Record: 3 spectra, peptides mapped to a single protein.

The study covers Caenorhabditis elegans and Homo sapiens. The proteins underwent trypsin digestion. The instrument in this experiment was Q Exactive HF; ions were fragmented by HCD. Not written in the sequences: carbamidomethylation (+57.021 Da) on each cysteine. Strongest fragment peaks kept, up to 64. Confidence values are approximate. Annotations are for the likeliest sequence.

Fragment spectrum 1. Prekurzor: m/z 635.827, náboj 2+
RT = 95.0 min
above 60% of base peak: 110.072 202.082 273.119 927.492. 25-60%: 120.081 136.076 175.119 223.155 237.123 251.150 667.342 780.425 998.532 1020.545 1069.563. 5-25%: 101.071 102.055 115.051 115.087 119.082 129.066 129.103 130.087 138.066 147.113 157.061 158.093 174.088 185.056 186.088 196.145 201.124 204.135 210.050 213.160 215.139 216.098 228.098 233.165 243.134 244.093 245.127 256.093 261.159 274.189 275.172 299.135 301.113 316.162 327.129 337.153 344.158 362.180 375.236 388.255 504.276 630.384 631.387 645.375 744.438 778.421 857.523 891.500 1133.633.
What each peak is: y1 = 175.12, y2 = 274.19, y3 = 375.24, y4 = 504.28, y5 = 667.34, y6 = 780.43, y7 = 927.49, y8 = 998.53, y9 = 1069.56, b2 = 202.08, b3 = 273.12, b4 = 344.16, y1-17 = 158.09, b2-17 = 185.06, b3-17 = 256.09, b4-17 = 327.13, a2 = 174.09, a3 = 245.13, a4 = 316.16, internal NA = 186.09, internal TV = 201.12, internal FL-28 = 233.17, internal FL = 261.16, immonium E = 102.06, immonium F = 120.08, immonium Y = 136.08
Call: SNAAFLYETVR
Probability: 99%

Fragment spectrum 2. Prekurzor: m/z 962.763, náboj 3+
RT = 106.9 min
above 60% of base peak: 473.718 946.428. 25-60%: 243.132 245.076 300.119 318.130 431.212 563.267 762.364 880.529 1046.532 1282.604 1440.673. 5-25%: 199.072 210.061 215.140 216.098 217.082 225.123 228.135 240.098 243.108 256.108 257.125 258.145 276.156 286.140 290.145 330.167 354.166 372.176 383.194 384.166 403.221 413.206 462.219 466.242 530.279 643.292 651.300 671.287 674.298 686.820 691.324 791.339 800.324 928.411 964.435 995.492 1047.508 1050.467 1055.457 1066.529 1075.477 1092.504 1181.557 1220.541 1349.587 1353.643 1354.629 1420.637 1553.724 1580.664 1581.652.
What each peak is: y2 = 276.16, y4 = 462.22, y5 = 563.27, y6 = 691.32, y7 = 762.36, y8 = 964.44, y9 = 1092.50, y10 = 1220.54, y11 = 1349.59, y12 = 1420.64, b3 = 318.13, b4 = 431.21, b5 = 530.28, y2-18 = 258.15, y6-17 = 674.30, y8-18 = 946.43, y8-18^2+ = 473.72, y9-17 = 1075.48, b3-18 = 300.12, b4-18 = 413.21, a4 = 403.22, internal SE-18 = 199.07, internal EL-28 = 215.14, internal SE = 217.08, internal EL-18 = 225.12, internal NQ = 243.11, internal EL = 243.13, internal QQ = 257.13, internal SEL = 330.17
Call: TSELVYNQESEWAEQQW(ox)AQTGEEK
Probability: 90%

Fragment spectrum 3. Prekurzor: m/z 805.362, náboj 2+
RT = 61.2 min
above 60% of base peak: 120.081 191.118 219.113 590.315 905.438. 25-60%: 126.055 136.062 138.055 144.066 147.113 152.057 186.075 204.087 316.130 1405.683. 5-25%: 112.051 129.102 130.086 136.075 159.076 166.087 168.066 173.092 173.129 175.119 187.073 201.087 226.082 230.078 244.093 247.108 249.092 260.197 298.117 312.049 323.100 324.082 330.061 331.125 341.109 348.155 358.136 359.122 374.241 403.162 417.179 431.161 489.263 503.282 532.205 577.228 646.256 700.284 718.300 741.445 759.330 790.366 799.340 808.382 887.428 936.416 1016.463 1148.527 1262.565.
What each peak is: y1 = 147.11, y2 = 260.20, y3 = 374.24, y4 = 503.28, y5 = 590.32, y6 = 808.38, y7 = 905.44, y9 = 1148.53, y10 = 1262.57, b2 = 219.11, b3 = 348.16, b5 = 577.23, y1-18 = 129.10, y1-17 = 130.09, y6-18 = 790.37, y7-18 = 887.43, y8-17 = 1016.46, a2 = 191.12, internal AE-28 = 173.09, internal AE = 201.09, internal EN-18 = 226.08, internal ND = 230.08, internal EN = 244.09, internal PW(diox) = 316.13, internal SEN = 331.13, internal END-18 = 341.11, internal NDQ = 358.14, internal END = 359.12, internal PW(diox)S = 403.16, internal PW(diox)SE = 532.21, internal PW(diox)SENI = 759.33, immonium F = 120.08
Call: FAENDQPW(diox)SENIK
Probability: 90%

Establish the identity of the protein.
Vitellogenin-6 (vit-6, P18948, Caenorhabditis elegans).